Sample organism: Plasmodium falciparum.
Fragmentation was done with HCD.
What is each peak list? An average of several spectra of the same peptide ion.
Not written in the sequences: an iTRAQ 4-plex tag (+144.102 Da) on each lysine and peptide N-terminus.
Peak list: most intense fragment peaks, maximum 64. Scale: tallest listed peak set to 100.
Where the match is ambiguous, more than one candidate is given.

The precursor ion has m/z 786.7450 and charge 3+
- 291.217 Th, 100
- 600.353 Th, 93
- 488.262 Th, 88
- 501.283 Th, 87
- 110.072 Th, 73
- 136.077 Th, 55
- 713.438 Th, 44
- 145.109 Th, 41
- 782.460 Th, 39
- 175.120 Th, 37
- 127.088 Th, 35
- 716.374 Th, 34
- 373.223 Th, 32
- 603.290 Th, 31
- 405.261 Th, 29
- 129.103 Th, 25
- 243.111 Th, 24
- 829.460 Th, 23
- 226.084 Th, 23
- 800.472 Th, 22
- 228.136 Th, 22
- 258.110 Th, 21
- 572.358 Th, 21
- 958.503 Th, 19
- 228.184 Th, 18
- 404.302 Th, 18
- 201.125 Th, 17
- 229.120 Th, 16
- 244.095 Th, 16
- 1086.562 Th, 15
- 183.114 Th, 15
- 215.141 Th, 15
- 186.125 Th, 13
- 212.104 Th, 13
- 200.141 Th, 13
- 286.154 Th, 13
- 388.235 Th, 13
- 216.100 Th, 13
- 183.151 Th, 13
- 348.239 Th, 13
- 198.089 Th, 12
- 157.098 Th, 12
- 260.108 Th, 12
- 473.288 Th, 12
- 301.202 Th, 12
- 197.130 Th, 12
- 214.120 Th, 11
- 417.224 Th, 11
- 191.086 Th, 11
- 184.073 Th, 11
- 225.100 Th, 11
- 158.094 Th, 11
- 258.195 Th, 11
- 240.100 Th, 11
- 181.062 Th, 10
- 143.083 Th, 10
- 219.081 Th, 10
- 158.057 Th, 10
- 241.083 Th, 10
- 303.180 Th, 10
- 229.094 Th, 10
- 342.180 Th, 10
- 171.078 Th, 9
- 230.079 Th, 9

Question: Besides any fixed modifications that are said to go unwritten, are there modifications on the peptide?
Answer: No modification to report.

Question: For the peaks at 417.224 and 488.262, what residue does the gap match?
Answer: Peak-to-peak difference 71.038; matches alanine (A), residue mass 71.037.

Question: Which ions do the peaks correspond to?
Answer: y(1) +R (175.120), y(2) +Q (303.180), y(3) +N (417.224), y(4) +A (488.262), y(5) +D (603.290), y(6) +I (716.374), y(7) +I (829.460), y(8) +E (958.503), y(9) +Q (1086.562), b(1) +I (258.195), b(2) +D (373.223), b(3) +Q (501.283), b(4) +V (600.353), b(5) +L (713.438), b(6) +S (800.472), y(1)-NH3 (158.094), y(2)-NH3 (286.154), b(6)-H2O (782.460), a(3) (473.288), a(4) (572.358), internal LS-H2O (183.114), internal NV-CO (186.125), internal SM-CO (191.086), internal QV-CO (200.141), internal LS (201.125), internal NV (214.120), internal DQ-CO (216.100), internal SM (219.081), internal QV (228.136), internal ID (229.120), internal QE-H2O (240.100), internal QN (243.111), internal DQ (244.095), internal QE (258.110), internal MQ (260.108), internal QNV (342.180), whole tag (145.109)

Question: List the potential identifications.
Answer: IDQVLSMQNVQEIIDANQR
Confidence: 0.99